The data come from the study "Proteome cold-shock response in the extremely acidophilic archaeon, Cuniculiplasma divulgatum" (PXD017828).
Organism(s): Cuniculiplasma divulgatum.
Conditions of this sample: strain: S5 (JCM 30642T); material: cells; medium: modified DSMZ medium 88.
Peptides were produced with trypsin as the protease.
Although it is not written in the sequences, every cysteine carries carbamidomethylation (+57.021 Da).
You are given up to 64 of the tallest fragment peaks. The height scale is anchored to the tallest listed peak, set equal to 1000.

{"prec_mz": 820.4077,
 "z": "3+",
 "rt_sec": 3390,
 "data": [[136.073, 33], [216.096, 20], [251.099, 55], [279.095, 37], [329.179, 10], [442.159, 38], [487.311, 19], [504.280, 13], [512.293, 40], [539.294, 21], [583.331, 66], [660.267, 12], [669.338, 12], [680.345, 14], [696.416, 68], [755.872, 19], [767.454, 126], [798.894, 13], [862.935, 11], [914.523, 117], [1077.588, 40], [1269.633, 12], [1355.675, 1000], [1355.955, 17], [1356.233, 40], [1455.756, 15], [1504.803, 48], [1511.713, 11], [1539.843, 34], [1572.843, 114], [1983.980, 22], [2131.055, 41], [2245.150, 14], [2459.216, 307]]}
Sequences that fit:
  SQIFSTAADGQTEVTIHVVQGDR 0.60
Fragment annotation: 216.096 b2, 329.179 b3, 862.935 y16²⁺, 1983.980 y19, 2131.055 y20, 2459.216 prec